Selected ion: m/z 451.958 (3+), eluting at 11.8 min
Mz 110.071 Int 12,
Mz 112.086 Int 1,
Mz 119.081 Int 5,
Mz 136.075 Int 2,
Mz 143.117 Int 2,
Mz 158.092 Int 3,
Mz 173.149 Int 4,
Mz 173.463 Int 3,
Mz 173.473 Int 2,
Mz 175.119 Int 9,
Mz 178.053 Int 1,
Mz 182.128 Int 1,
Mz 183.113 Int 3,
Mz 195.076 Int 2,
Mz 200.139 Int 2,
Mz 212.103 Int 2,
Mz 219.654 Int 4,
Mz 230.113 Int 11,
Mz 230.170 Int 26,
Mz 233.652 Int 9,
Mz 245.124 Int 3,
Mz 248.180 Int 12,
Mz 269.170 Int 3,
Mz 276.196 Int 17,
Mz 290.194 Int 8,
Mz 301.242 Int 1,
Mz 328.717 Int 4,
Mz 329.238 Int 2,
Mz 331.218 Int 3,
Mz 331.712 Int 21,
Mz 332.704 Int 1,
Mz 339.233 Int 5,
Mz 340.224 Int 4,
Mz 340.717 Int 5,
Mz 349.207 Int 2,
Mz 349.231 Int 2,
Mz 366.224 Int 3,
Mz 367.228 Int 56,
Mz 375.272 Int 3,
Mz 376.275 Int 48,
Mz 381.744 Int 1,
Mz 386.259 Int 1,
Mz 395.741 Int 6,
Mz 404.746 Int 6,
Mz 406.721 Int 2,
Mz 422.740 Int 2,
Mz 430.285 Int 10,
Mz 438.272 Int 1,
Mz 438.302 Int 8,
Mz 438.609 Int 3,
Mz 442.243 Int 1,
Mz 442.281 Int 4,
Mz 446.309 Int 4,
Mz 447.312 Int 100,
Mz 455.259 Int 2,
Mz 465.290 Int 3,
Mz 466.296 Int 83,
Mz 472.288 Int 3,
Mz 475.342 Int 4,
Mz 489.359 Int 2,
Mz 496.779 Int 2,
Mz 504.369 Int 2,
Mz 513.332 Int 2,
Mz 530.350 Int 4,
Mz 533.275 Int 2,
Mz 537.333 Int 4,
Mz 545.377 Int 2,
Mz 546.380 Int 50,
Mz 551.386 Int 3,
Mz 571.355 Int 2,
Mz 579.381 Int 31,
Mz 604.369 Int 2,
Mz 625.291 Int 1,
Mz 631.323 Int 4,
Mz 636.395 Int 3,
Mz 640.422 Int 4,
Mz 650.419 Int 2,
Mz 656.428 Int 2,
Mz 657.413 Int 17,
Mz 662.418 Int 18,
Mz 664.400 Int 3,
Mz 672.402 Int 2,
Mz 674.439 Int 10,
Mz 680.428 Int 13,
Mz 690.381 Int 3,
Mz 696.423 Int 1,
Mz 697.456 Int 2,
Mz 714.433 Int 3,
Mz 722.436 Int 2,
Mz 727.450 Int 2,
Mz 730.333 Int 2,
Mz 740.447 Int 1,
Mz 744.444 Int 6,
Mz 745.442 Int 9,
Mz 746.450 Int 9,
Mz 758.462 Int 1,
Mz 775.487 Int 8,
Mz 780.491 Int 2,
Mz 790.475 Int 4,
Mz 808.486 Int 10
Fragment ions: {"376.275": "y(1) +K[TMT6plex]", "447.312": "y(2) +A", "546.380": "y(3) +V", "674.439": "y(4) +Q", "775.487": "y(5) +T", "367.228": "b(1) +[TMT6plex]-H", "466.296": "b(2) +V", "233.652": "b(2) 2+", "579.381": "b(3) +I", "290.194": "b(3) 2+", "680.428": "b(4) +T", "340.717": "b(4) 2+", "808.486": "b(5) +Q", "404.746": "b(5) 2+", "430.285": "y(2)-NH3", "656.428": "y(4)-H2O", "657.413": "y(4)-NH3", "758.462": "y(5)-NH3", "662.418": "b(4)-H2O", "331.712": "b(4)-H2O 2+", "790.475": "b(5)-H2O", "395.741": "b(5)-H2O 2+", "339.233": "a(1)", "438.302": "a(2)", "551.386": "a(3)", "780.491": "a(5)", "212.103": "int. TQ-H2O", "230.113": "int. TQ", "110.071": "imm. H", "230.170": "whole tag"}
Potential peptides: {"[TMT6plex]-HVITQVAK[TMT6plex]": "firm"}
Mods: a TMT 6/10/11-plex tag on the N-terminus and a TMT 6/10/11-plex tag on K8 | Chemical formula: C56[13C]8H110N14[15N]2O15 | Calculated mass: 1352.8546 Da | Intensity explained: 73% | Bonds covered: 7 of 7 | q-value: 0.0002 | From protein: Serine/threonine-protein kinase-like protein (CTHT_0055480, G0SC09) | Protein positions: 201-208 | Protein's organism: Chaetomium thermophilum | Observed mass: 1352.852 Da | Residues the ladder does not order: none

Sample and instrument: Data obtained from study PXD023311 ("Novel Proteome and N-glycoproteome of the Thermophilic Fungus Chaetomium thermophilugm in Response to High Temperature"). Source species: Thermochaetoides thermophila. Sample details: strain: CGMCC 3.17990; material: mycelium; medium: CCM medium; time: 3 days growth; temperature: 30, 50 and 55 °C mixed in one TMT set; fraction: 3. Peptides were generated by digestion with trypsin. Spectra were recorded on Q Exactive Plus using HCD fragmentation.